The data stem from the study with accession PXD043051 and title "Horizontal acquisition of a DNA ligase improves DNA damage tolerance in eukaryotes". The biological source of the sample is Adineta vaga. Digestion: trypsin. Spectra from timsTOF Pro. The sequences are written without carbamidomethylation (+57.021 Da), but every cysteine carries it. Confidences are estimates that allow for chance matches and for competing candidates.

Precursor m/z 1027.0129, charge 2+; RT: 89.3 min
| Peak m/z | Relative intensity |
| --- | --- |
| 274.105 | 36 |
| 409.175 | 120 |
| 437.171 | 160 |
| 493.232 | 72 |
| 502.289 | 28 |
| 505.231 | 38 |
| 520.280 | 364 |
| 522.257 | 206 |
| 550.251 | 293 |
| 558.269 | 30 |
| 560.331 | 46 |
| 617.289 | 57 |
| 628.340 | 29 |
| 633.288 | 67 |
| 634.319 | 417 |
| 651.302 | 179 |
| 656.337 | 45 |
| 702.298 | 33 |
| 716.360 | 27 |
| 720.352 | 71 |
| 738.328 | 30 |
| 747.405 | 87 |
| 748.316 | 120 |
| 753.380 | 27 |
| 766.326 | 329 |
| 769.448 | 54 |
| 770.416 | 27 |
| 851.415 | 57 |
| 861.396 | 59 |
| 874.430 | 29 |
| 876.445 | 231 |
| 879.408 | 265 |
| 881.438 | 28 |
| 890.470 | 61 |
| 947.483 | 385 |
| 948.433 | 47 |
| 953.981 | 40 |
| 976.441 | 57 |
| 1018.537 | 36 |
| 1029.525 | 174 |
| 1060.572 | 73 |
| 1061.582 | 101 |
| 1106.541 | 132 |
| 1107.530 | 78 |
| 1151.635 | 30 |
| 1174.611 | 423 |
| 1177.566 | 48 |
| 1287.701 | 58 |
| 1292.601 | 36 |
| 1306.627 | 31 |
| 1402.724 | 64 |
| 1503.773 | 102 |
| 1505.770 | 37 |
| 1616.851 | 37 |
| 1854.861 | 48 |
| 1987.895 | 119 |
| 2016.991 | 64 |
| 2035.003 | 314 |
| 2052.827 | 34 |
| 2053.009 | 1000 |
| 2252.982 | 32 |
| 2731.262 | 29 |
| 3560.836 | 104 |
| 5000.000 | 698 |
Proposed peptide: SGEYITDINLAEINPFEK 99%
Modifications: none; Calculated monoisotopic mass: 2052.0052 Da; Mass error: +3.0 ppm; Intensity explained: 69%; Cleavages seen: 12 of 17
Ion assignments: 274.105 is b3; 409.175 is a4; 437.171 is b4; 493.232 is int YITD; 520.280 is y4; 522.257 is a5; 550.251 is b5; 617.289 is y5-NH3; 633.288 is b6-H2O; 634.319 is y5; 651.302 is b6; 738.328 is a7; 747.405 is y6; 748.316 is b7-H2O; 766.326 is b7; 851.415 is a8; 861.396 is b8-H2O; 876.445 is y7; 879.408 is b8; 890.470 is y15^2+; 947.483 is y8; 976.441 is b9-NH3; 1060.572 is y9; 1106.541 is b10; 1174.611 is y10; 1177.566 is b11; 1287.701 is y11; 1306.627 is b12; 1402.724 is y12; 1503.773 is y13; 1616.851 is y14; 2053.009 is p